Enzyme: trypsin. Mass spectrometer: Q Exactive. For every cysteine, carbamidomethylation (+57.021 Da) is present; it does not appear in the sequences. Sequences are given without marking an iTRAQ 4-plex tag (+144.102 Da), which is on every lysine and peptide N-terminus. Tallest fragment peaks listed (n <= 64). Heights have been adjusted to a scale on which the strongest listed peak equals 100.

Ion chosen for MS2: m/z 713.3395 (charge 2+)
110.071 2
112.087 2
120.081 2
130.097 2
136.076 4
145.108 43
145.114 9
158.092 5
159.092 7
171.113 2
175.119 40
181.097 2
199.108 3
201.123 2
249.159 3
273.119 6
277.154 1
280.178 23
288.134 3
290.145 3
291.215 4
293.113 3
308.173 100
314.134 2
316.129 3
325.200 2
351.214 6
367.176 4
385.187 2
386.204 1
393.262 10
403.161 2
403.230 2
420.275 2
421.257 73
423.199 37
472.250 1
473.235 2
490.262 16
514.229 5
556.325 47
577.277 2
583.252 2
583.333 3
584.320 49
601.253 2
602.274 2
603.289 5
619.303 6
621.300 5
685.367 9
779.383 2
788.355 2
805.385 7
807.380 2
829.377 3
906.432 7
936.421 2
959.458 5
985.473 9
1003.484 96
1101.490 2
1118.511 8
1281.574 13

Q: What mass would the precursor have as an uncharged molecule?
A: Using (m/z − 1.00728) × 2, the mass is 1424.664 Da.

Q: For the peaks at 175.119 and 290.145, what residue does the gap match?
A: It works out to 115.026, which fits aspartate (D) (residue mass 115.027).

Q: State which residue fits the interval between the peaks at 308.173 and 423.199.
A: Spacing 115.026 -> aspartate (D), residue mass 115.027.

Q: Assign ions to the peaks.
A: 112.087 immonium R-NH3 | 136.076 immonium Y | 145.108 tag ion | 158.092 y1-NH3+ | 159.092 immonium W | 171.113 internal PT-CO | 175.119 y1+ | 181.097 internal PT-H2O | 199.108 internal PT | 201.123 internal SL | 273.119 y2-NH3+ | 280.178 a1+ | 288.134 internal TW | 290.145 y2+ | 308.173 b1+ | 314.134 internal DPT | 316.129 internal WE | 367.176 internal PTW-H2O | 385.187 internal PTW | 386.204 y3-NH3+ | 403.161 internal WES | 403.230 y3+ | 423.199 b2+ | 472.250 y4-H2O+ | 473.235 y4-NH3+ | 490.262 y4+ | 514.229 internal PTWE | 602.274 y5-NH3+ | 603.289 b4-H2O+ | 619.303 y5+ | 621.300 b4+ | 779.383 a5+ | 788.355 y6-NH3+ | 805.385 y6+ | 807.380 b5+ | 906.432 y7+ | 936.421 b6+ | 985.473 y8-H2O+ | 1003.484 y8+ | 1101.490 y9-NH3+ | 1118.511 y9+

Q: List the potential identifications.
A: {"YDPTWESLDR": "secure, 99%"}

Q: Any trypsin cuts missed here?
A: No missed sites.

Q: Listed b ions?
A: b1, b2, b4, b5 and b6.

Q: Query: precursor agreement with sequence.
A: The mass error is -3.5 ppm, as the calculated m/z is 713.3420.